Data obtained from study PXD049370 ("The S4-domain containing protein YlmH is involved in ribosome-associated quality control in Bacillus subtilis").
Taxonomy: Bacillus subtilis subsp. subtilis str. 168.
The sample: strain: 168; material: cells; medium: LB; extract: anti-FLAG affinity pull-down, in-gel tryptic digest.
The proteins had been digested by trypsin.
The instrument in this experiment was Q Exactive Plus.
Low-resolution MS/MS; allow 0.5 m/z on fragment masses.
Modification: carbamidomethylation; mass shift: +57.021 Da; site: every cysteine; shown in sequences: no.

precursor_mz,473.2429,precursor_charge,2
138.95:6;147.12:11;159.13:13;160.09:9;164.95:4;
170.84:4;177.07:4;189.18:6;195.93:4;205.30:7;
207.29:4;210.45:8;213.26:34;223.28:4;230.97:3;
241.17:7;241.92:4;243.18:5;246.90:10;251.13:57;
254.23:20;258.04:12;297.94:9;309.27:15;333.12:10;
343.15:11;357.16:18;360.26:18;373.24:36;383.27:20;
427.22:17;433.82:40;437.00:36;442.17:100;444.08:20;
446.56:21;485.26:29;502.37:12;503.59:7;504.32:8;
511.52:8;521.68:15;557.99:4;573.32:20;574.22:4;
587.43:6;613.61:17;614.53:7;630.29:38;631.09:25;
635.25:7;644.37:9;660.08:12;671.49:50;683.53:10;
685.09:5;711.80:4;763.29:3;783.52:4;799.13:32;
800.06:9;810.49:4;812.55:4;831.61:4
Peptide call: (+27.99)-TWGANLQK
Probability correct: 0.90
Mods: formylation on the N-terminus; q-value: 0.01; Source protein: Large ribosomal subunit protein bL28 (rpmB, P37807); Position in protein: 28-35; Measured neutral mass: 944.471 Da; Order not shown by the fragments: T1-W2, N5-L6
Peak annotations:
- y1, 147.12
- imm. W, 159.13
- y2-NH3, 258.04
- b3, 373.24
- b4, 444.08
- y4-NH3, 485.26
- y4, 502.37
- y5, 573.32
- y5 iso1, 574.22
- y6, 630.29
- b6, 671.49
- b7, 799.13
- b7 iso1, 800.06